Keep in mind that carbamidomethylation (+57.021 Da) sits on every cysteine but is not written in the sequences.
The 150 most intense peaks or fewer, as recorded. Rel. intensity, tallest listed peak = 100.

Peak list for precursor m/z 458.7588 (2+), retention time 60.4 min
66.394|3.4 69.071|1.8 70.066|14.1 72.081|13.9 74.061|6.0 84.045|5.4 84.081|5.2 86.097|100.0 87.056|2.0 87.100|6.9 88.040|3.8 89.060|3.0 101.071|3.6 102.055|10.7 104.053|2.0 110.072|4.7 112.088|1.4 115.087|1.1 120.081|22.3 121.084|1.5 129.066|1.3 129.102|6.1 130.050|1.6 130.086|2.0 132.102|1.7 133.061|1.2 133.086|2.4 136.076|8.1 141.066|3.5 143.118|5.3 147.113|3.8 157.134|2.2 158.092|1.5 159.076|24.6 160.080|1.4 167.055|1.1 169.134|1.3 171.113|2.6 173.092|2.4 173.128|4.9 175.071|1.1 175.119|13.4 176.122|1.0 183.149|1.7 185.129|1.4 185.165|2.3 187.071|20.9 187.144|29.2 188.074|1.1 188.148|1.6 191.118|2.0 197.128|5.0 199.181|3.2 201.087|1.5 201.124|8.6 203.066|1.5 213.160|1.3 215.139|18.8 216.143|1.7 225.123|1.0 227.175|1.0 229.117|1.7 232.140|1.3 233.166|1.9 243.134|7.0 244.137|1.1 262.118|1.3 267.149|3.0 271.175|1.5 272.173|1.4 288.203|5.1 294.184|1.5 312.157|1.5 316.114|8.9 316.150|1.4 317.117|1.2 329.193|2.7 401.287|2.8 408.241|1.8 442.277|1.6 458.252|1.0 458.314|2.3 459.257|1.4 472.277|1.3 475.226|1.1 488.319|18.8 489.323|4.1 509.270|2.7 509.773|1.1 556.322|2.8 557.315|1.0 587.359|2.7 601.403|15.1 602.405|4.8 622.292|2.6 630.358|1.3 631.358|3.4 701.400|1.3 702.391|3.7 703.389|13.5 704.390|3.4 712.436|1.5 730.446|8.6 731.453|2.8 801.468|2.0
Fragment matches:
| m/z | ion |
|---|---|
| 86.097 | imm(L/I) |
| 159.076 | a2 |
| 187.071 | b2 |
| 488.319 | y4 |
| 215.139 | int EI-CO |
| 601.403 | y5 |
| 175.119 | y1 |
| 102.055 | imm(E) |
| 316.114 | b3 |
| 730.446 | y6 |
| 201.124 | int IS |
| 243.134 | int EI |
| 87.100 | imm(L/I) isotope |
| 84.045 | imm(E-H2O) |
| 288.203 | y2 |
| 173.128 | int IS-CO |
| 602.405 | y5 isotope |
| 489.323 | y4 isotope |
| 88.040 | a1 |
| 199.181 | int LL-CO |
| 731.453 | y6 isotope |
| 401.287 | y3 |
| 173.092 | int AE-CO |
| 216.143 | int EI-CO isotope |
| 712.436 | y6-H2O |
| 201.087 | int AE |
| 271.175 | y2-NH3 |
| 158.092 | y1-NH3 |
| 160.080 | a2 isotope |
| 112.088 | imm(R-NH3) |
| 317.117 | b3 isotope |
| 188.074 | b2 isotope |
| 244.137 | int EI isotope |
| 227.175 | int LL |
| 176.122 | y1 isotope |
| 225.123 | int EI-H2O |
Suggested sequence: DAEISLLR
Match confidence: confident, 98%
Modifications: none
Share of listed intensity explained: 56%
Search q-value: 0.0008
Species: Giardia intestinalis
Precursor neutral mass: 915.503 Da
Order taken from the database: D1-A2

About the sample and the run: The analysed material came from Giardia lamblia ATCC 50803. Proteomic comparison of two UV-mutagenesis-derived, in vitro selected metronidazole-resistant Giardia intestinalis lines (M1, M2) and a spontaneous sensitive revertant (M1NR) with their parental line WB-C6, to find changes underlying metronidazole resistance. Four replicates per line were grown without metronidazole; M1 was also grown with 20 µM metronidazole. The sample: material: trophozoite cells; medium: TYI-S-33; strain: WB-C6; genotype: parental, metronidazole sensitive. Digested with trypsin. MS/MS on Q Exactive Plus, fragmentation by HCD.